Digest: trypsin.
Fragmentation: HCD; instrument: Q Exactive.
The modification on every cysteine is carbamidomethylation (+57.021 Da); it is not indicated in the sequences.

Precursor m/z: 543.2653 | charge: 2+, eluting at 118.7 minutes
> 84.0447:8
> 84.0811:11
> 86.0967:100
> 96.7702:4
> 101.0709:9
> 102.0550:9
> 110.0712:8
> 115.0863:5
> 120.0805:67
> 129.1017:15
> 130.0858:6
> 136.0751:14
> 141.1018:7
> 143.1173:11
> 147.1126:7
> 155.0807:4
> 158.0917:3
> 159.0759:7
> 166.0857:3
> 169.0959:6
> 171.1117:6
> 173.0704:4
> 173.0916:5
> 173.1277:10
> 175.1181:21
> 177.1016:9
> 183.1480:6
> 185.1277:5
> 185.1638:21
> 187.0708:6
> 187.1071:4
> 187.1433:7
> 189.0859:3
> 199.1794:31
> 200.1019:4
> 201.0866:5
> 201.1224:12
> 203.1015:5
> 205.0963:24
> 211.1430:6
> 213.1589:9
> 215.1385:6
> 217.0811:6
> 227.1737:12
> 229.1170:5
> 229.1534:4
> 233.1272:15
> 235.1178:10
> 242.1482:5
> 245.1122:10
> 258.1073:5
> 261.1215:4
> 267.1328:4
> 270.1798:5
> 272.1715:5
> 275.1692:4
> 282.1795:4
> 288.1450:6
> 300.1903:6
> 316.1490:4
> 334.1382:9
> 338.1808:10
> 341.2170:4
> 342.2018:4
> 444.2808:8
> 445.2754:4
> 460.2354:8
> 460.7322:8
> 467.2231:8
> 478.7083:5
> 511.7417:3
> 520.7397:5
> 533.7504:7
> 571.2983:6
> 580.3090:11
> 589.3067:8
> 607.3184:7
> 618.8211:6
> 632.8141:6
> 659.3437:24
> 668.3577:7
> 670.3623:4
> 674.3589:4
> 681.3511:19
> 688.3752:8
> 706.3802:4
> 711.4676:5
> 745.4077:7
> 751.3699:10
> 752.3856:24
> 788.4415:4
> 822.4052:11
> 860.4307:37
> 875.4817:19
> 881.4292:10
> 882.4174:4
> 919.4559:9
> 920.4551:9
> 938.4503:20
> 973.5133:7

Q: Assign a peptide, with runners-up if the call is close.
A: FGEATIEYR, almost certain

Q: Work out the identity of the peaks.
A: y1+ = 175.1181 | y2+ = 338.1808 | y3+ = 467.2231 | y4+ = 580.3090 | y5+ = 681.3511 | y6+ = 752.3856 | y7+ = 881.4292 | y8+ = 938.4503 | b2+ = 205.0963 | b3+ = 334.1382 | y1-NH3+ = 158.0917 | y8-H2O+ = 920.4551 | y8-H2O++ = 460.7322 | a2+ = 177.1016 | internal-GEA = 258.1073 | imm. E-H2O = 84.0447 | imm. L/I = 86.0967 | imm. E = 102.0550 | imm. F = 120.0805 | imm. Y = 136.0751